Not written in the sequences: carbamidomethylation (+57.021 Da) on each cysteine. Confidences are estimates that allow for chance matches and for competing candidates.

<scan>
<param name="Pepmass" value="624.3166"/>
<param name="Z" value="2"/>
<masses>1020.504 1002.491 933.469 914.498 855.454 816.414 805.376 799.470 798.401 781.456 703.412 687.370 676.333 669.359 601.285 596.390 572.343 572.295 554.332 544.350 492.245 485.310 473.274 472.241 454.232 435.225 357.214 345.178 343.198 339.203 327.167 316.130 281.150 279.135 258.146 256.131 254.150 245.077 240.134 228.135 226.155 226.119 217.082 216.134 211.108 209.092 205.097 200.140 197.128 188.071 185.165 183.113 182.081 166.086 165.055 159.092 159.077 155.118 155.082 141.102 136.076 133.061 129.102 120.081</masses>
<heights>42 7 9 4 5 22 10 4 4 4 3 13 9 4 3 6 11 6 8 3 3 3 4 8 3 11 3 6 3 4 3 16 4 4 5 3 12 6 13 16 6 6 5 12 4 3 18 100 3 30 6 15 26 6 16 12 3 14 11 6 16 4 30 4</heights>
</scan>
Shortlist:
1. NISKEKVDEW (confidence 0.99)
Share of listed intensity explained: 44%
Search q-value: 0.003
From protein: NADAR domain-containing protein (CELE_F40F8.11, Q0G828)
Cleavage: one end was not made by the enzyme
Stretches of unproven order: N1-I2, K6-V7
Annotation: 159.092 [imm(W)], 200.140 [a(2)+], 205.097 [y(1)+], 211.108 [b(2)-NH3+], 228.135 [b(2)+], 316.130 [y(2)-H2O+], 327.167 [SKE-H2O internal], 339.203 [EKV-H2O internal], 343.198 [KVD internal], 345.178 [SKE internal], 357.214 [EKV internal], 472.241 [EKVD internal], 473.274 [SKEK internal], 485.310 [KEKV internal], 676.333 [y(5)+], 781.456 [b(7)-H2O+], 799.470 [b(7)+], 805.376 [y(6)+], 914.498 [b(8)+], 933.469 [y(7)+], 1002.491 [y(8)-H2O+], 1020.504 [y(8)+]

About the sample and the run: The sample comes from Caenorhabditis elegans. Conditions of this sample: strain: syp-4::ha(ie29); gfp::cosa-1(meIs8); genotype: HA-tagged SYP-4, GFP-tagged COSA-1; material: meiotic nuclei from germline; time: young adult (48 hours after L1); medium: peptone-enriched nematode growth medium with E. coli OP50; treatment: bait: anti-HA antibody (SYP-4::HA); extract: anti-HA immunoprecipitation, in-gel digestion. Protease for the digest: chymotrypsin.